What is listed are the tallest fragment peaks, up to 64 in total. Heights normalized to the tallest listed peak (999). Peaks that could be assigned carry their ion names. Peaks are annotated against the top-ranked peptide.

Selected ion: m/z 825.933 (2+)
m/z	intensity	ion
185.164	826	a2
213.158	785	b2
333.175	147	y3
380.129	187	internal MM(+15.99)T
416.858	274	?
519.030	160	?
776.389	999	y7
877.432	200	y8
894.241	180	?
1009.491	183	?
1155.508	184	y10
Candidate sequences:
* VILGLMM(+15.99)TPAQFDAK	tentative, 50%
* VILGLM(+15.99)MTPAQFDAK	doubtful, 35%
The fragments leave the site open.

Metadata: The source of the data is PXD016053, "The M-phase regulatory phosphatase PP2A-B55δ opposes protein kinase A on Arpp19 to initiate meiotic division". In terms of species, the sample is from Xenopus laevis. Proteins were digested with trypsin. Instrument for these spectra: Q Exactive Plus.